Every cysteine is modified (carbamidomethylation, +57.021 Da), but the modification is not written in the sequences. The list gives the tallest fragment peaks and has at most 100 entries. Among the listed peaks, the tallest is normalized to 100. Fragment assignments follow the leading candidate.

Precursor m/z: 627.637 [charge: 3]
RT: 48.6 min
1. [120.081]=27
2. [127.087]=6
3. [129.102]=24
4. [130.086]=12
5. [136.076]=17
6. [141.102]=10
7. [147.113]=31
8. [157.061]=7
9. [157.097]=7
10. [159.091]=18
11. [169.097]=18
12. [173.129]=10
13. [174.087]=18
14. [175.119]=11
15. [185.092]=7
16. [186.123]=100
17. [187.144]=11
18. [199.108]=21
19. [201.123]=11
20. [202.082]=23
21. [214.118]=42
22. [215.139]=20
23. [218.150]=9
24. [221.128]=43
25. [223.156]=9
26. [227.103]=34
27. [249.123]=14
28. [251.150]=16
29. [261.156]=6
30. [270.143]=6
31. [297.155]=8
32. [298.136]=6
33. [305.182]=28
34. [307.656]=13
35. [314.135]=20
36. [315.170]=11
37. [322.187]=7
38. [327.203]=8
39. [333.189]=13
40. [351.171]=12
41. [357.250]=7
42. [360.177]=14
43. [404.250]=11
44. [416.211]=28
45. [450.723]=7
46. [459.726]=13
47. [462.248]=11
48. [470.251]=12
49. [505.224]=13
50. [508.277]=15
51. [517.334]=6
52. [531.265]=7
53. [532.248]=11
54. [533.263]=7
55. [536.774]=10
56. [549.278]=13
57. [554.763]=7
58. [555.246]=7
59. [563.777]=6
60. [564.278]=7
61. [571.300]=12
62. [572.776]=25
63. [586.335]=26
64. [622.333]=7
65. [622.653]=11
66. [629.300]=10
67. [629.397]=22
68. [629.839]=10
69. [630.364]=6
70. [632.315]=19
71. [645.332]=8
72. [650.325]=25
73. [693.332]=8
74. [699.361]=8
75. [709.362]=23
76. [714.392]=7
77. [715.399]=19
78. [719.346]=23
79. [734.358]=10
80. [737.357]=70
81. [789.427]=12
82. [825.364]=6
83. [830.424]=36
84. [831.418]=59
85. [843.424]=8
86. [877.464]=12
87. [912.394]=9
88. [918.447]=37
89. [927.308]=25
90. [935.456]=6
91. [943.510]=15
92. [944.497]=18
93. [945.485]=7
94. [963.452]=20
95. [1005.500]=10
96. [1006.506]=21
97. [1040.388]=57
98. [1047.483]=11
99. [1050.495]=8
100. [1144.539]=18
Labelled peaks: y1 = 147.113 | y2 = 333.189 | y3 = 470.251 | y4 = 571.300 | y5 = 734.358 | y6 = 831.418 | y6++ = 416.211 | y7 = 918.447 | y7++ = 459.726 | y8 = 1047.483 | y9 = 1144.539 | y9++ = 572.776 | b4 = 462.248 | b5 = 549.278 | b6 = 650.325 | b7 = 737.357 | b9 = 963.452 | b10 = 1050.495 | y1-H2O = 129.102 | y1-NH3 = 130.086 | y7-H2O++ = 450.723 | b5-H2O = 531.265 | b5-NH3 = 532.248 | b6-H2O = 632.315 | b7-H2O = 719.346 | b7-H2O++ = 360.177 | a6 = 622.333 | a7 = 709.362 | a9 = 935.456 | SPE internal = 314.135 | imm(F) = 120.081 | imm(Y) = 136.076 | imm(W) = 159.091
What it could be:
1) RTGFSTSPESPYTHWK (99%)
Modified residues: none
Backbone bonds with an ion: 12 of 15
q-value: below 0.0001
Source protein: Protein arginine N-methyltransferase 1 (PRMT1, Q99873)
Position in protein: 298-313
Species: Homo sapiens
Stretches of unproven order: R1-F4

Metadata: The sample was taken from Homo sapiens. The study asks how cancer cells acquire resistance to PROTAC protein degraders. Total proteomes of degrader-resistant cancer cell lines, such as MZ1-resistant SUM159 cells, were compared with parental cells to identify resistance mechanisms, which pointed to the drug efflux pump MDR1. Sample conditions: strain: SUM159; material: cancer cells; resistance: MZ1-resistant; extract: total proteome. The digestion used trypsin. Acquired with HCD fragmentation.